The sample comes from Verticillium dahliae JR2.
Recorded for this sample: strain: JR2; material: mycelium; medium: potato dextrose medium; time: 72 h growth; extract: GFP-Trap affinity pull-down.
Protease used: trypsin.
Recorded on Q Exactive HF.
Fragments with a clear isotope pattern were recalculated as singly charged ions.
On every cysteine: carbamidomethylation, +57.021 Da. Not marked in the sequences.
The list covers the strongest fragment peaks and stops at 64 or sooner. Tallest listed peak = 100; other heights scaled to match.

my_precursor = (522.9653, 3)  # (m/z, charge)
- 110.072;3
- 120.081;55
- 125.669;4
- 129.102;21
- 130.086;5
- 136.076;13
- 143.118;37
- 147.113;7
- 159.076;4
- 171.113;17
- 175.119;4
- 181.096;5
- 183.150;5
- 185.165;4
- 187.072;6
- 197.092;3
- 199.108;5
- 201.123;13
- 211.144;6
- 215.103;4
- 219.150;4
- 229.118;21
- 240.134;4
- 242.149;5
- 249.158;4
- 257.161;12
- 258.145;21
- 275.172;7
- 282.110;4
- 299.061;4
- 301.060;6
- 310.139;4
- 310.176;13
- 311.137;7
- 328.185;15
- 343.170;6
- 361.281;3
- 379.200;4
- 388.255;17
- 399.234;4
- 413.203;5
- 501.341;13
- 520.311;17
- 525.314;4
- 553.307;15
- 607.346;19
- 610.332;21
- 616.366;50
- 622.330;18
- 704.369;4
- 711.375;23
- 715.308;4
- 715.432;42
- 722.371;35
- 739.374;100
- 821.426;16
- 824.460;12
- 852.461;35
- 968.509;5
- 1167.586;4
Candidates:
  ADRPLGELVDILQK [99%]
Monoisotopic mass: 1565.8777 Da
Error: -2.3 ppm
Intensity explained: 66%
Backbone bonds with an ion: 11 of 13
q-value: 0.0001
Precursor neutral mass: 1565.874 Da
Peak annotations:
ion	m/z
b7	739.37
y5	616.37
y6	715.43
internal-LG-CO	143.12
b8	852.46
a7	711.38
y1-H2O	129.10
y2-NH3	258.15
internal-DI	229.12
b6	610.33
y3	388.26
internal-LG	171.11
internal-LVD	328.19
b5	553.31
y4	501.34
internal-DI-CO	201.12
y2-H2O	257.16
a8	824.46
y1	147.11
y2	275.17
b3	343.17
internal-PL	211.14
b2	187.07
y1-NH3	130.09
internal-PL-CO	183.15
internal-LQ	242.15
a5	525.31
internal-VD	215.10
a2	159.08